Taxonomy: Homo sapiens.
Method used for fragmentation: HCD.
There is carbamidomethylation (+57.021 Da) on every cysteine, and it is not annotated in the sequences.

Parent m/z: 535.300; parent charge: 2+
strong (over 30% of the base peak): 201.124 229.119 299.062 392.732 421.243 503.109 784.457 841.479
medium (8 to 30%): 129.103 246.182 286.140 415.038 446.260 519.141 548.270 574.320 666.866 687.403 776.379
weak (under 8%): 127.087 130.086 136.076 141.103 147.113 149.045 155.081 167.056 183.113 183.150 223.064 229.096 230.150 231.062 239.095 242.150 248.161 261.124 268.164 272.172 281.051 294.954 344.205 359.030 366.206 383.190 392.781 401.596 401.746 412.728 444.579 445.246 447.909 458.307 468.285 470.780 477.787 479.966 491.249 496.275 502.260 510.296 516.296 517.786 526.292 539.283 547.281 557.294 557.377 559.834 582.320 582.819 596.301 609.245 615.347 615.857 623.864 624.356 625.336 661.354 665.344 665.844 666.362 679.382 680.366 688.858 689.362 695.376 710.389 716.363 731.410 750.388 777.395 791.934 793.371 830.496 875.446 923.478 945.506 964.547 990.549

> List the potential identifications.
- N[Deamidated]LGPIQAEVK, high, 99%

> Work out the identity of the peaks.
127.09 → int GP-CO
129.10 → y1-H2O
130.09 → y1-NH3
147.11 → y1
155.08 → int GP
201.12 → a2
229.12 → b2
242.15 → int IQ
246.18 → y2
268.16 → int LGP
286.14 → b3
344.21 → y6²⁺
383.19 → b4
392.73 → y7²⁺
412.73 → y8-NH3²⁺
421.24 → y8²⁺
446.26 → y4
468.29 → a5
477.79 → y9²⁺
496.28 → b5
526.29 → precursor-H2O²⁺
539.28 → int PIQAE
557.29 → y5-NH3
574.32 → y5
687.40 → y6
695.38 → b7
784.46 → y7
841.48 → y8
923.48 → b9

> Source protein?
BTB/POZ domain-containing protein KCTD3 (KCTD3, Q9Y597), residues 689 to 698.

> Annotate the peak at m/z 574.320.
m/z 574.320 is labelled y5, which refers to the last 5 residues (QAEVK), charge 1+.

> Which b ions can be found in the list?
b2, b3, b4, b5, b7 and b9.